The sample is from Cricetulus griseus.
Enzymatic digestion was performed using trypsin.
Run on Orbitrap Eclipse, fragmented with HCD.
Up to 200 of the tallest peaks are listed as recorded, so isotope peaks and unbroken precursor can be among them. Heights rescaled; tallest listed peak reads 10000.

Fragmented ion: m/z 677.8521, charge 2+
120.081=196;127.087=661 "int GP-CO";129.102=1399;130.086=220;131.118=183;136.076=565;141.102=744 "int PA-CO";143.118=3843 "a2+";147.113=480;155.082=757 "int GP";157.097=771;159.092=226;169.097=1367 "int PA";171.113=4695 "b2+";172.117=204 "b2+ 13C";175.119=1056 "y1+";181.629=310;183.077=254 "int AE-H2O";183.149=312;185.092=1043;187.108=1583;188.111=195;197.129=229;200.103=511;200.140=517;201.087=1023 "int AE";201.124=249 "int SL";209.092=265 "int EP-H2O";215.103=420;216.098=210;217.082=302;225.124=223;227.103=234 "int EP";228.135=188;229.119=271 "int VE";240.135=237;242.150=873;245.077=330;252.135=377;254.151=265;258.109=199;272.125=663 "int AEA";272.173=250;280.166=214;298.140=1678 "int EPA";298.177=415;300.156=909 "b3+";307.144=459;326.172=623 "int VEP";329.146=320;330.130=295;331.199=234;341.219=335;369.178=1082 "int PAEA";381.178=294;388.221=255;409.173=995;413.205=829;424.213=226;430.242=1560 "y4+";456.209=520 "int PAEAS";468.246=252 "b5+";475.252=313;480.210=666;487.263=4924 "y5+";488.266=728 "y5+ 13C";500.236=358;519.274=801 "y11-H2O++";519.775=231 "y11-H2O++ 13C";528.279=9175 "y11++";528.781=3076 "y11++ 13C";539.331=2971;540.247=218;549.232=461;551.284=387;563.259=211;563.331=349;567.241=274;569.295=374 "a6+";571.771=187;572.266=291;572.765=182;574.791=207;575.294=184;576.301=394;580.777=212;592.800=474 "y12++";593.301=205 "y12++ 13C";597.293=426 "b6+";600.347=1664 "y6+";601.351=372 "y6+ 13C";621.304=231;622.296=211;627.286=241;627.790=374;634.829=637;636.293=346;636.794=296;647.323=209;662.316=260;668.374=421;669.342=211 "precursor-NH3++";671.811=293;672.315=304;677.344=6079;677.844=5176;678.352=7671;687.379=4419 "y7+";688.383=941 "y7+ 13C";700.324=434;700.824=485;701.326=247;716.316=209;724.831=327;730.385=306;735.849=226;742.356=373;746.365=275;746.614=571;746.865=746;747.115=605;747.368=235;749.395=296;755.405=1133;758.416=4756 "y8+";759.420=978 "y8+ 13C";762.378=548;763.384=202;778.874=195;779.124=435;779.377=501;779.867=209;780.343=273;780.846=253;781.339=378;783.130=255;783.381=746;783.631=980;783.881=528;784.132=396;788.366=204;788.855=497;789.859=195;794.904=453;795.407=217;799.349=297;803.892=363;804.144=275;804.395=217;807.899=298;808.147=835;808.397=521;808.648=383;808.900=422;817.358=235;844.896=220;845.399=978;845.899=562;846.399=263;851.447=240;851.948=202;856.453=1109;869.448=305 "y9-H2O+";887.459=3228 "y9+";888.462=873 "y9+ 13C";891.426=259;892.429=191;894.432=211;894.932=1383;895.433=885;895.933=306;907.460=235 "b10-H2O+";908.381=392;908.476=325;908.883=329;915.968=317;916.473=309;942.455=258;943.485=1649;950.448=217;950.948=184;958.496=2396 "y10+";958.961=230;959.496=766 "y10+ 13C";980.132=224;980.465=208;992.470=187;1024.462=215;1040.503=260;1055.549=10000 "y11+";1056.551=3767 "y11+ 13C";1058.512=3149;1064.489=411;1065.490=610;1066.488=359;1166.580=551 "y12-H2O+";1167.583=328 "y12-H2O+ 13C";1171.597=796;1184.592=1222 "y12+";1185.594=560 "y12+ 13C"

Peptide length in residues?
Its length is 14 residues.

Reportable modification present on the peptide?
No, none.

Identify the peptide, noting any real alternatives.
AVEPAEASLGPGTR, 99%

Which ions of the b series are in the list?
b2, b3, b5 and b6.

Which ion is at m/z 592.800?
The annotation at m/z 592.800 is y12++, which stands for the last 12 residues (EPAEASLGPGTR), charge 2+.

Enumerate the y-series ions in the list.
y1, y4, y5, y6, y7, y8, y9, y10, y11 and y12.

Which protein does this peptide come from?
Thioredoxin domain-containing protein 15 isoform X2 (Txndc15, A0A9J7FSC5), residues 62 to 75; number of other genes with the same peptide: 2.